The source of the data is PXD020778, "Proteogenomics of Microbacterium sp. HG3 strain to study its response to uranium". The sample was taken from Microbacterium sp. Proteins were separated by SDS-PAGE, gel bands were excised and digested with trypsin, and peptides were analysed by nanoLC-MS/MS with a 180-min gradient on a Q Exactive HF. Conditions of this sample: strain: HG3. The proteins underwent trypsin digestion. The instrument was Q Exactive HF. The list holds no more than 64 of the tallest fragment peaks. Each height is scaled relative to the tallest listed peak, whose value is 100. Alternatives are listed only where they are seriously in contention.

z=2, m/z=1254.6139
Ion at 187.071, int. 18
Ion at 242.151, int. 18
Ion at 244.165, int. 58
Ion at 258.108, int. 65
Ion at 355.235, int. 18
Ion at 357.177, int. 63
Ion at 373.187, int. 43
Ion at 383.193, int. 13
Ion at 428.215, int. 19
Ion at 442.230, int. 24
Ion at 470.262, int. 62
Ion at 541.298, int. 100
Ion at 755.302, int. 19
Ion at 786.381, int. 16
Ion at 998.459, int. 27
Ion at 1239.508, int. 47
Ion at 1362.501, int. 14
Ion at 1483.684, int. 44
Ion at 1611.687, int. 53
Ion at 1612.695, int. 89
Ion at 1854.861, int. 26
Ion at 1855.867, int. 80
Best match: DAAVLALPFQPVC(+57.02)QPDC(+57.02)PGLDPK (confidence 90%)
PTMs: carbamidomethylation on C13 and carbamidomethylation on C17
Matched intensity: 57%
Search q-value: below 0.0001
Residues the ladder does not order: D1-A2, P8-Q14, P15-D16, C17-D21, P22-K23
Fragment matches:
Ion at 187.071, int. 18 "b2"
Ion at 242.151, int. 18 "int. AAV"
Ion at 244.165, int. 58 "y2"
Ion at 258.108, int. 65 "b3"
Ion at 355.235, int. 18 "int. AAVL"
Ion at 357.177, int. 63 "b4"
Ion at 373.187, int. 43 "int. PFQ"
Ion at 383.193, int. 13 "int. PGLD"
Ion at 428.215, int. 19 "?"
Ion at 442.230, int. 24 "?"
Ion at 470.262, int. 62 "b5"
Ion at 541.298, int. 100 "b6"
Ion at 755.302, int. 19 "?"
Ion at 786.381, int. 16 "y7"
Ion at 998.459, int. 27 "y9"
Ion at 1239.508, int. 47 "?"
Ion at 1362.501, int. 14 "?"
Ion at 1483.684, int. 44 "?"
Ion at 1611.687, int. 53 "?"
Ion at 1612.695, int. 89 "?"
Ion at 1854.861, int. 26 "y16"
Ion at 1855.867, int. 80 "?"